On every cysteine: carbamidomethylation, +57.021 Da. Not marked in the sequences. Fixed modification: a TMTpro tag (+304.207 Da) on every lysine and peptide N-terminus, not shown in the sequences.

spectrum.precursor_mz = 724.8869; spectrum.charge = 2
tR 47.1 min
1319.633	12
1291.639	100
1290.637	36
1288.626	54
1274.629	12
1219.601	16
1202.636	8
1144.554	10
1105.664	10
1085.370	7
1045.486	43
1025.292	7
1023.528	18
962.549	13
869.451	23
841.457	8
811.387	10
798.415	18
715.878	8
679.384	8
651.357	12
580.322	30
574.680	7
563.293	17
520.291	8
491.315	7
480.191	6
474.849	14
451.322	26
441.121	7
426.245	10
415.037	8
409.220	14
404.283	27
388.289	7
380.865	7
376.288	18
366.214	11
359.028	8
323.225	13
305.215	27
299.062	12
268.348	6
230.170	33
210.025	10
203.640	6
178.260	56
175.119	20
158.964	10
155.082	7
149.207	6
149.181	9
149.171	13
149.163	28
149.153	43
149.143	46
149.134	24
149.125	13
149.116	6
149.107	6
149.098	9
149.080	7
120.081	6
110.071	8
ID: VSFCAPGPPGR [confident, 99%]
PTMs: only the fixed ones | Chemical formula: C58[13C]7H102N16[15N]2O17S | Precursor error: +1.8 ppm | Cleavages seen: 7 of 10 | Measured neutral mass: 1447.759 Da | Stretches of unproven order: P6-G7, P8-G10
Identified fragments: 1045.486 is y10, 580.322 is y6, 305.215 is tag ion, 404.283 is b1, 869.451 is b5, 175.119 is y1, 798.415 is b4, 376.288 is a1, 1023.528 is b7, 563.293 is y6-NH3, 409.220 is y4-NH3, 651.357 is y7, 811.387 is y8, 426.245 is y4, 841.457 is a5, 715.878 is precursor-H2O++, 491.315 is b2, 120.081 is F immonium

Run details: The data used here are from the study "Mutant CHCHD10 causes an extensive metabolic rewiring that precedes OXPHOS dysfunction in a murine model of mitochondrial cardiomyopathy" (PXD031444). The sample under study is from Mus musculus. Recorded for this sample: material: heart. The proteins had been digested by trypsin. Instrument = Orbitrap Fusion Lumos; fragmentation = HCD.